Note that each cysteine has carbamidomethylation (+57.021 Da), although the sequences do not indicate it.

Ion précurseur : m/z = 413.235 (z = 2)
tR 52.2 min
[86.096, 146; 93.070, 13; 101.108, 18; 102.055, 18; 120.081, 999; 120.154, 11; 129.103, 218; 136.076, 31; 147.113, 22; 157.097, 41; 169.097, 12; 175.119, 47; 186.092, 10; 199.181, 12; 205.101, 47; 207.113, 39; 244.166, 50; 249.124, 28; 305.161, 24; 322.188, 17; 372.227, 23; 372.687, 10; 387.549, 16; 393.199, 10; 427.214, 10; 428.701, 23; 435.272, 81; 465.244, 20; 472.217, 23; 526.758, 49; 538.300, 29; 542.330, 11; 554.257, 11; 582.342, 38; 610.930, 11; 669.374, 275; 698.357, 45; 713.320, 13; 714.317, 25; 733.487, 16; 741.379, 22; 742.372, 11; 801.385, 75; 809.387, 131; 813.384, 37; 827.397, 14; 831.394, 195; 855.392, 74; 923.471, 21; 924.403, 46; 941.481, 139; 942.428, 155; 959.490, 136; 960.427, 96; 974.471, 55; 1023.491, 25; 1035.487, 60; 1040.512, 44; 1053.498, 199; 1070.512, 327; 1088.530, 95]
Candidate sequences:
#1 GVSFIFR | confident, 99%
PTMs: none
Calculated monoisotopic mass: 824.4545 Da
Share of listed intensity explained: 42%
From protein: Cytochrome bd ubiquinol oxidase subunit 2 (cydB, A0A0B7GYB8)
Observed mass: 824.455 Da
Peak assignments:
m/z 120.081: immonium F
m/z 669.374: y5
m/z 129.103: a2
m/z 86.096: immonium L/I
m/z 435.272: y3
m/z 175.119: y1
m/z 157.097: b2
m/z 582.342: y4
m/z 305.161: y2-NH3
m/z 322.188: y2

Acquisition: Sample conditions: organism: Treponema phagedenis; material: cell pellet. Digestion of the proteins employed trypsin. These spectra were measured on Q Exactive.